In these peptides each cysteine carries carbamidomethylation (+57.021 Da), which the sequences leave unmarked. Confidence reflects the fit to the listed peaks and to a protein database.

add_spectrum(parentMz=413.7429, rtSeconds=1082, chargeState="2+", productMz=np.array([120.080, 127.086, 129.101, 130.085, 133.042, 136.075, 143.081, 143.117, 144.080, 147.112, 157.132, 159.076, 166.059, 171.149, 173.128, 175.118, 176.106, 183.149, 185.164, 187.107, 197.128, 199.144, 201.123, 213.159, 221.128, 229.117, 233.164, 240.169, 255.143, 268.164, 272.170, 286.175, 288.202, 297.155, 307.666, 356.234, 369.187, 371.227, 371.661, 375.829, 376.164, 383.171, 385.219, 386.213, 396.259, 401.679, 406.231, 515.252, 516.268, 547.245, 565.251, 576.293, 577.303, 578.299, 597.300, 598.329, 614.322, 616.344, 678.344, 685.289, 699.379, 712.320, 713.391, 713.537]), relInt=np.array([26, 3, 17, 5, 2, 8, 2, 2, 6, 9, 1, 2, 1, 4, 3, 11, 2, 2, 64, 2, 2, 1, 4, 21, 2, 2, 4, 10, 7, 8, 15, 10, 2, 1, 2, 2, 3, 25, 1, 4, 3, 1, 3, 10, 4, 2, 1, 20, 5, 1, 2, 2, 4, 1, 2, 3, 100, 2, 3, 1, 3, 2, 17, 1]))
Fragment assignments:
y1+ +R: 175.118
y2+ +P: 272.170
y3+ +N: 386.213
y4+ +E: 515.252
y5+ +V: 614.322
y5++: 307.666
y6+ +V: 713.391
b2+ +LV: 213.159
y2-NH3+: 255.143
y3-NH3+: 369.187
y5-NH3+: 597.300
a2+: 185.164
internal-VV-CO: 171.149
internal-VV: 199.144
internal-VE-CO: 201.123
internal-VE: 229.117
Best hit: LVVENPR
Confidence: 0.99
Molecular formula: C36H63N11O11; Theoretical neutral mass: 825.4709 Da; Error: +0.5 ppm; Intensity explained: 58%; Precursor neutral mass: 825.471 Da

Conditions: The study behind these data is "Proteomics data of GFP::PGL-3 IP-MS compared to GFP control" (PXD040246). The sample was sourced from Caenorhabditis elegans. Immunoprecipitation-mass spectrometry was used to identify protein components of PGL granules in heat-stressed Caenorhabditis elegans embryos. GFP::PGL-3 was pulled down with GFP-Trap beads from extracts of embryos grown at 26 °C and compared with a GFP-only control pull-down. Sample conditions: material: embryos; treatment: heat stress (26 °C); extract: GFP-Trap immunoprecipitation. The protease here was trypsin. Which instrument and fragmentation? Orbitrap Exploris 480 and HCD.